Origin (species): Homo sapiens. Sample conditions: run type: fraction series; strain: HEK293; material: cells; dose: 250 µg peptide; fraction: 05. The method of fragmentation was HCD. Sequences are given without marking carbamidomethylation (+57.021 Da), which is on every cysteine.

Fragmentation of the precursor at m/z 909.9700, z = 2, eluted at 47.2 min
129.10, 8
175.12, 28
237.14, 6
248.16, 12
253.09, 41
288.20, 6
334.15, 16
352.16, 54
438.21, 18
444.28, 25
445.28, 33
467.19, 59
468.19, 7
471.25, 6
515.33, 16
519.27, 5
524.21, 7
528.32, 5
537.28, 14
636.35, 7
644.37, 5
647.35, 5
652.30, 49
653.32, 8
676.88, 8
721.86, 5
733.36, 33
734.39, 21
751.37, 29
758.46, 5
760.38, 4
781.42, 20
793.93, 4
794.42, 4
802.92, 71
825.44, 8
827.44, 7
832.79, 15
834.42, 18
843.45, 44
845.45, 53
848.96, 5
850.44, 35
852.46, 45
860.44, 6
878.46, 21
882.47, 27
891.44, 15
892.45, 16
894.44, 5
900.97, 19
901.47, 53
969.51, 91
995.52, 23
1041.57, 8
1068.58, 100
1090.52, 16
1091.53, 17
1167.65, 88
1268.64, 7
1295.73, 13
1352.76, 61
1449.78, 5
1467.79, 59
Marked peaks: 175.12 is y(1) +R, 288.20 is y(2) +L, 515.33 is y(4) +QV, 644.37 is y(5) +E, 781.42 is y(6) +H, 882.47 is y(7) +T, 969.51 is y(8) +S, 1068.58 is y(9) +V, 1167.65 is y(10) +V, 1295.73 is y(11) +K, 1352.76 is y(12) +G, 676.88 is y(12)++, 1467.79 is y(13) +D, 734.39 is y(13)++, 802.92 is y(14)++ +H, 852.46 is y(15)++ +V, 352.16 is b(3) +DVH, 467.19 is b(4) +D, 524.21 is b(5) +G, 652.30 is b(6) +K, 751.37 is b(7) +V, 850.44 is b(8) +V, 1449.78 is y(13)-H2O, 793.93 is y(14)-H2O++, 794.42 is y(14)-NH3++, 843.45 is y(15)-H2O++, 334.15 is b(3)-H2O, 733.36 is b(7)-H2O, 900.97 is p-H2O++, 901.47 is p-NH3++, 237.14 is internal-VH, 253.09 is internal-HD, 438.21 is internal-HDGK
Interpretation: DVHDGKVVSTHEQVLR
Confidence in the match: 0.99
PTMs: none
Theoretical neutral mass: 1817.9384 Da
Backbone bonds with an ion: 14 of 15
Protein match: Keratin, type I cytoskeletal 14 (KRT14, P02533)
Taxon: Homo sapiens
Observed mass: 1817.925 Da